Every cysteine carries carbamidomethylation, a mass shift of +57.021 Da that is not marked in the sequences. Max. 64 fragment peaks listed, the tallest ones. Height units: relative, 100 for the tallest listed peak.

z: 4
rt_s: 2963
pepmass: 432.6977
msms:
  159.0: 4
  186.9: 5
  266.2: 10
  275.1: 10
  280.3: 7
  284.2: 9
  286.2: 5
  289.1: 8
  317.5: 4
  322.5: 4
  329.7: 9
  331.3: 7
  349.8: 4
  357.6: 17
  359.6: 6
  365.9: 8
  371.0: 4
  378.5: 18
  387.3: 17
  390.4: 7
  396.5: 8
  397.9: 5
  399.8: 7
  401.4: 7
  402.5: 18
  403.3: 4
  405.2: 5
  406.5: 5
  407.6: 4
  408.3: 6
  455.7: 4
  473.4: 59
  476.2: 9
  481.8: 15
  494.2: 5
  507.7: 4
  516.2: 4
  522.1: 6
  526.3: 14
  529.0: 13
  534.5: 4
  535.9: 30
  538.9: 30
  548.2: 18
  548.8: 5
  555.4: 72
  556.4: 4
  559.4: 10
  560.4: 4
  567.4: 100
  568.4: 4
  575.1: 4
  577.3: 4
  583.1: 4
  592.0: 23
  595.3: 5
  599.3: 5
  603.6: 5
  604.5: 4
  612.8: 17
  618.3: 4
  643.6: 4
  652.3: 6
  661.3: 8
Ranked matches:
  KYDSTGMFHWCAPK (very high)
Share of listed intensity explained: 32% | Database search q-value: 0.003 | Residues the ladder does not order: K1-S4, F8-H9, W10-K14
What each peak is:
b2-NH3	275.1
y7++	473.4
b4-H2O	476.2
b4	494.2
y8++	538.9
y9++	567.4
b5	595.3
b6	652.3
y5	661.3

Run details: The study's record names Mus musculus and Rattus norvegicus. The sample: material: brain membrane fraction; treatment: affinity purification with anti-NRX1-3; method: Orbitrap Elite, CID top10. Enzymatic digestion was performed using trypsin. Fragmentation | CID. Fragment masses are of low resolution, good to about 0.5 m/z.